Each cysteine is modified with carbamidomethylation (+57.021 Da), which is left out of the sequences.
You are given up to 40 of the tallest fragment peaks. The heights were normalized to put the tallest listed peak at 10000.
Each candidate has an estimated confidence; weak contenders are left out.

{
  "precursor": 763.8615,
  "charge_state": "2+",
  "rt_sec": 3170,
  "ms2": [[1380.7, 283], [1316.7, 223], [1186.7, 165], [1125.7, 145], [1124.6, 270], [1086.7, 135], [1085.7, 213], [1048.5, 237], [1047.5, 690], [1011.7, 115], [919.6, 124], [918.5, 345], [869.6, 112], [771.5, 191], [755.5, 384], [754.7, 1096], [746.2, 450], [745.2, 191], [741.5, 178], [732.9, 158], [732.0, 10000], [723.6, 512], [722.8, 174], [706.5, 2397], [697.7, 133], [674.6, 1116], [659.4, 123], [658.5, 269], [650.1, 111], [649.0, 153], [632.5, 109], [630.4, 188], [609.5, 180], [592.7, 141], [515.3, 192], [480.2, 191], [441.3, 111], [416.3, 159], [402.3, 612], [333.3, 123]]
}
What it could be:
1. DAGREELFEM[Oxidation]SVK (confident, 99%)
Molecular formula: C64H103N17O24S
Monoisotopic mass: 1525.7083 Da
Error: +0.1 ppm
Matched intensity: 20%
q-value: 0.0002
Source protein: Citrate synthase (citZ, A0A0H3K8Z0)
Protein positions: 281-293
Species: Staphylococcus aureus
Measured neutral mass: 1525.708 Da
Fragment assignments: 658.5 (b6), 659.4 (b6 M+1), 706.5 (y12++), 918.5 (b8), 919.6 (b8 M+1), 1047.5 (b9), 1048.5 (b9 M+1), 1380.7 (b12)

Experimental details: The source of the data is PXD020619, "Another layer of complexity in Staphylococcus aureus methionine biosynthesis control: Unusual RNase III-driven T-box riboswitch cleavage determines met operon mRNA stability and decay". The biological source of the sample is Staphylococcus aureus subsp. aureus str. Newman. Experimental condition: strain: Newman; material: cells; medium: chemically defined medium without methionine; treatment: methionine addition after methionine deprivation; dose: 10 mM methionine; time: 60 min after methionine addition; method: Orbitrap Elite, label-free. The digest was prepared with trypsin. Fragmentation = CID. MS2 resolution: low (0.5 m/z tolerance).